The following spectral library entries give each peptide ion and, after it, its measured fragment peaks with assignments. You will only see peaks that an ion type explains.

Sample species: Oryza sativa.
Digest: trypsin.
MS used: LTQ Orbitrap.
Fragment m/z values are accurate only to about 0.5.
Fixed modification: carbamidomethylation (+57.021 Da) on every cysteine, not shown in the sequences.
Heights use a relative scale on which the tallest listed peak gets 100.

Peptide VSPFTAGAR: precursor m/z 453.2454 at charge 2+
187.10 2 = b2+; 351.30 7 = y7-H2O++; 360.32 100 = y7++
403.91 3 = y8++; 444.12 10 = parent-H2O++; 475.41 3 = y5+
622.46 2 = y6+; 719.43 15 = y7+
Reliability: firm

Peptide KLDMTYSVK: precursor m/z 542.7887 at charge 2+
242.29 5 = b2+; 357.19 7 = b3+; 420.22 9 = b7++
496.31 6 = y4+; 533.79 100 = parent-H2O++; 597.36 10 = y5+
728.37 25 = y6+; 752.53 4 = b6+; 821.32 4 = b7-H2O+
839.40 18 = b7+; 843.41 93 = y7+; 844.44 13 = y7+ 13C
938.49 19 = b8+; 956.36 90 = y8+; 957.52 9 = y8+ 13C
Reliability: firm